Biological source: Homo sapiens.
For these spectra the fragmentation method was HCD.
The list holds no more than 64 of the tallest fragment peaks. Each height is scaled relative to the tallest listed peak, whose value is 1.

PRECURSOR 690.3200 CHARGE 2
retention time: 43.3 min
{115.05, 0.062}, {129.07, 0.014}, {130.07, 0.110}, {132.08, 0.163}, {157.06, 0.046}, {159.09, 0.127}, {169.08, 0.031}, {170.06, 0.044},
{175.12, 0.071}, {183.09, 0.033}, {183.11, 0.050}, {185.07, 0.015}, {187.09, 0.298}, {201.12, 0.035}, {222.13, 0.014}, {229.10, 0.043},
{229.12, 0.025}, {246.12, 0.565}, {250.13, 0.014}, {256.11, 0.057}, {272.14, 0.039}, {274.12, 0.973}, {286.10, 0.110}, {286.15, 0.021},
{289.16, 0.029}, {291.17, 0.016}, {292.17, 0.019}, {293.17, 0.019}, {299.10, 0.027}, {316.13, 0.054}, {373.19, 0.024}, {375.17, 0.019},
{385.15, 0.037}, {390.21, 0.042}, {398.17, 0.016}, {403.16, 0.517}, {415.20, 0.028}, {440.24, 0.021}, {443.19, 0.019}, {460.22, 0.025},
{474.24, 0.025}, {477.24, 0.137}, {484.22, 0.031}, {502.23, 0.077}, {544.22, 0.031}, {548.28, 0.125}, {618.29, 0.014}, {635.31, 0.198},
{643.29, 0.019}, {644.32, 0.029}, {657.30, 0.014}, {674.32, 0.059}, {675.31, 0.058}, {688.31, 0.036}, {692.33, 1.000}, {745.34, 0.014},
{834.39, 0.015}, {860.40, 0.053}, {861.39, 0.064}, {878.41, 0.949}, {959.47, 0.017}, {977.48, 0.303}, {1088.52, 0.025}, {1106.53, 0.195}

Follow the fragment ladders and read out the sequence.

The 2+ precursor at m/z 690.3200 corresponds to a neutral mass of 1378.625 Da.

From a start of water plus a proton (19.018), the y ions read from the C-terminal end:
y1 175.12: +156.10 = R
y2 289.16: +114.04 = N
y3 390.21: +101.05 = T
y4 477.24: +87.03 = S
y5 548.28: +71.04 = A
y6 635.31: +87.03 = S
y7 692.33: +57.02 = G
y8 878.41: +186.08 = W
y9 977.48: +99.07 = V
y10 1106.53: +129.05 = E
The gap from the last y ion to the whole peptide (MH+) is 273.10, which corresponds to a gap consistent with C(+57.02) + L/I, or S + W

b ladder from the N-terminus, baseline proton = 1.007:
b2 274.12: +273.11 = a gap consistent with C(+57.02) + L/I, or S + W
b3 403.16: +129.04 = E
b4 502.23: +99.07 = V
b5 688.31: +186.08 = W
b6 745.34: +57.03 = G

Together the steps give {273.11}EVWGSASTNR, with each open stretch written as its mass.

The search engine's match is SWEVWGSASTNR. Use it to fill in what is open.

SW accounts for the 273.11 gap (calc. 273.111).
Its calculated mass is 1378.627 Da, and the precursor gives 1378.625.

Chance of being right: 99%
Peak annotations: y1 at 175.12; y2 at 289.16; y3 at 390.21; y4 at 477.24; y5 at 548.28; y6 at 635.31; y7 at 692.33; y8 at 878.41; y9 at 977.48; y10 at 1106.53; b2 at 274.12; b3 at 403.16; b4 at 502.23; b5 at 688.31; b6 at 745.34; y2-NH3 at 272.14; y3-NH3 at 373.19; y4-NH3 at 460.22; y6-NH3 at 618.29; y7-H2O at 674.32; y7-NH3 at 675.31; y8-H2O at 860.40; y8-NH3 at 861.39; y9-H2O at 959.47; y10-H2O at 1088.52; b2-H2O at 256.11; b3-H2O at 385.15; b4-H2O at 484.22; a2 at 246.12; a3 at 375.17; a4 at 474.24; EV-CO internal at 201.12; EV internal at 229.12; WE internal at 316.13; imm. W at 159.09